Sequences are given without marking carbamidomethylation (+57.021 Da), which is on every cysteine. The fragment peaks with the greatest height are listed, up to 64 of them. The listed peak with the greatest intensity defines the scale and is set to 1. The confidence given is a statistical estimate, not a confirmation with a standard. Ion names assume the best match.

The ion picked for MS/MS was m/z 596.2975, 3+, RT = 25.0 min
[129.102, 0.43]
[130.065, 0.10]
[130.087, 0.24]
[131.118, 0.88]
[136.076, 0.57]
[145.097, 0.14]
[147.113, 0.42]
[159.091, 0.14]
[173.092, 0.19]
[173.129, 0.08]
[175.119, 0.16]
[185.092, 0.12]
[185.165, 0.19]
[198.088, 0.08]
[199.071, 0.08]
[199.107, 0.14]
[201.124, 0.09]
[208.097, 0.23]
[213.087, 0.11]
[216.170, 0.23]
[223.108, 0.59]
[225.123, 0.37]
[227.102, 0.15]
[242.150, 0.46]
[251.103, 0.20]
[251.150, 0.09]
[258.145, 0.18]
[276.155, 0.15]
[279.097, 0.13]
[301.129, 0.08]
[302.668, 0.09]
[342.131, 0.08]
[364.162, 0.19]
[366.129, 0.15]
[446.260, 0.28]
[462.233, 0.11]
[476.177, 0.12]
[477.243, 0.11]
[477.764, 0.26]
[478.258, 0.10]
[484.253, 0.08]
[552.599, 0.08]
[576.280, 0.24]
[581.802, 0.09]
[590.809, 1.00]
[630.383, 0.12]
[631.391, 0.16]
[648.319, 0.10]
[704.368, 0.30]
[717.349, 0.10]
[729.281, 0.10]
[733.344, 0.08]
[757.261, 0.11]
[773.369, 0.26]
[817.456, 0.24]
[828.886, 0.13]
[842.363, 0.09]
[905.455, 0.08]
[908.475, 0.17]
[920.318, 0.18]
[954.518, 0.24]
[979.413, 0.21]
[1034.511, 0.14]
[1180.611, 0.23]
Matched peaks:
147.113: y1
276.155: y2
462.233: y3
576.280: y4
704.368: y5
817.456: y6
954.518: y7
477.764: y7++
1180.611: y9
590.809: y9++
648.319: y10++
773.369: y12++
242.150: b2
129.102: y1-H2O
130.087: y1-NH3
258.145: y2-H2O
223.108: y3-NH3++
581.802: y9-H2O++
828.886: y13-NH3++
225.123: b2-NH3
185.092: internal-DP-CO
199.107: internal-PE-CO
213.087: internal-DP
227.102: internal-PE
251.103: internal-SY
251.150: internal-HI
279.097: internal-YD
301.129: internal-NW
342.131: internal-DPE
364.162: internal-PEH
366.129: internal-SYD
477.243: internal-PEHI
136.076: immonium Y
159.091: immonium W
Sequence: LQSYDPEHIKNWEK (99%)
PTMs: none
Calculated mass: 1785.8686 Da
Mass error: +1.2 ppm
Intensity explained: 64%
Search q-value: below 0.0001
Source protein: arginine--tRNA ligase (EmuJ_000348100, A0A068XVN0)
Location: 298-311
Protein's organism: Echinococcus multilocularis
Neutral mass: 1785.871 Da
Order taken from the database: L1-Q2, S3-Y4, P6-E7

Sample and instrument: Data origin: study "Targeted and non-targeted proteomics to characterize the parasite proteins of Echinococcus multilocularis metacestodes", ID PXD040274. Sample from Echinococcus multilocularis. Recorded for this sample: material: metacestode vesicle tissue; method: nanoLC C18, Q Exactive, data-dependent label-free. Proteolysis: trypsin. Spectra were acquired by HCD fragmentation.